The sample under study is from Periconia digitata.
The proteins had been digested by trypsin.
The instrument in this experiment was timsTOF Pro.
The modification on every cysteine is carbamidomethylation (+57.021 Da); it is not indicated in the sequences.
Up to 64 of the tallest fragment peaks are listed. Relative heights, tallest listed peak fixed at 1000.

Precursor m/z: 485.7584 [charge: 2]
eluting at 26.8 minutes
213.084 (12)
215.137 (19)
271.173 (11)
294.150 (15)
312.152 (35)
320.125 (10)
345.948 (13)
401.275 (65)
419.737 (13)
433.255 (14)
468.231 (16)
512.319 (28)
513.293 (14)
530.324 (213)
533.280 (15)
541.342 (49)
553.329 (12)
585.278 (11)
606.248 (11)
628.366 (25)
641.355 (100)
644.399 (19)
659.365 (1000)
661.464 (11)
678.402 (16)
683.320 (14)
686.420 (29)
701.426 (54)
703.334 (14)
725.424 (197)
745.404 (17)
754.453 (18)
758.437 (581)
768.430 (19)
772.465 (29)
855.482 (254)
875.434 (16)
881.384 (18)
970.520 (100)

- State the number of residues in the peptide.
  8 residues.

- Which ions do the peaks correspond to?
  b2 (213.084); y2-NH3 (271.173); b3 (312.152); y7-NH3++ (419.737); y4-H2O (512.319); y4-NH3 (513.293); y4 (530.324); y5-H2O (641.355); y5 (659.365); b6 (683.320); y6 (758.437); y7 (855.482)

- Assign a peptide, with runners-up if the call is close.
  DPVEEIIR
Est. probability: 0.99
Next best: none close

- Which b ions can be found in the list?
  b2, b3 and b6.